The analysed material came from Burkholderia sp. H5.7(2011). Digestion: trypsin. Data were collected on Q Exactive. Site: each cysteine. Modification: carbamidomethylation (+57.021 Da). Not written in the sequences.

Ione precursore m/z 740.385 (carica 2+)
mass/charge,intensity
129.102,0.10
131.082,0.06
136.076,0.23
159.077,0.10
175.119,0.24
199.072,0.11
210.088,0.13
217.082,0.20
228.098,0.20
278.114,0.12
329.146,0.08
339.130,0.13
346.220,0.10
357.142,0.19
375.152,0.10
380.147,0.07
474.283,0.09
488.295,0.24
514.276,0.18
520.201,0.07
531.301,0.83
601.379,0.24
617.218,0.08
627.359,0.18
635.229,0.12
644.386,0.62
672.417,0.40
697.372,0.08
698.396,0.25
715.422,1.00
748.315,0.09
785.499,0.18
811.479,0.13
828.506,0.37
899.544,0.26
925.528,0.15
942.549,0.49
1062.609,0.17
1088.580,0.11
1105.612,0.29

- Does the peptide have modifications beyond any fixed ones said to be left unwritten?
  Yes (carbamylation on K12).

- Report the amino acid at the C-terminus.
  R = arginine.

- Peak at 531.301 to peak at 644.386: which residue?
  Measured gap 113.085 versus residue mass 113.084: a match to leucine or isoleucine (L/I).

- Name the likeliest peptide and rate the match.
  GTSEYNLALGQK[Carbamyl]R (fairly confident)

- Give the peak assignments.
  715.422	y6
531.301	y4
644.386	y5
942.549	y8
828.506	y7
1105.612	y9
698.396	y6-17
175.119	y1
136.076	immonium Y
228.098	b3-18
217.082	internal SE
357.142	b4-18
627.359	y5-17
514.276	y4-17
925.528	y8-17
811.479	y7-17
278.114	internal YN
635.229	b6-17
1088.580	y9-17
199.072	internal SE-18
159.077	b2
375.152	b4
346.220	y2
748.315	b7-17
474.283	y3
520.201	b5-18
380.147	internal SEY
131.082	a2

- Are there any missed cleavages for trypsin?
  No, none.